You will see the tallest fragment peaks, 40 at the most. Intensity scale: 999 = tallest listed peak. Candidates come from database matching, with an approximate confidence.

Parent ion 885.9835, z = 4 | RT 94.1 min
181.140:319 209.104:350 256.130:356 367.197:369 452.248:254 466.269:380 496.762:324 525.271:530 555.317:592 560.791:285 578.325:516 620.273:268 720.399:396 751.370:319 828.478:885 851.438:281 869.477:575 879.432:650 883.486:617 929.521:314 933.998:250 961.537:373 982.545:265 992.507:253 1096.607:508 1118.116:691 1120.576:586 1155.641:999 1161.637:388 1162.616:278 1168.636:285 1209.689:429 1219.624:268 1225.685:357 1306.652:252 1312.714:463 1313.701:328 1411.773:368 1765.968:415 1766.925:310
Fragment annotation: y1 at 181.140, b2 at 209.104, SPA internal at 256.130, b10++ at 496.762, b11++ at 525.271, b12++ at 560.791, b7-H2O at 620.273, b8 at 751.370, y7 at 828.478, a9 at 851.438, b9 at 879.432, y18++ at 883.486, y8 at 929.521, y19++ at 933.998, y9-H2O at 982.545, b10 at 992.507, y23++ at 1118.116, b12 at 1120.576, y24++ at 1161.637, y11 at 1168.636, b13 at 1219.624, y12 at 1225.685, b14 at 1306.652, y13 at 1312.714, y14 at 1411.773, y18 at 1765.968
Ranked matches:
#1 AHSSPASLQLGAVSPGTLTPTGVVSGPAATPTAQHLR[Label:13C(6)] | 90%
Modifications: a heavy SILAC label on R37; Chemical formula: C147[13C]6H252N46O50; Theoretical neutral mass: 3539.8792 Da; Matched intensity: 62%; Bonds covered: 17 of 36; Protein's organism: Homo sapiens

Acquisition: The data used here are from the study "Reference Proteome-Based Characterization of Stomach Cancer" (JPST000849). This sample is of Homo sapiens origin. The sample: strain: SNU-1; material: cells; health: stomach cancer; fraction: fraction 7. Protease: trypsin. The fragmentation method was HCD, and the measurements were made on Q Exactive.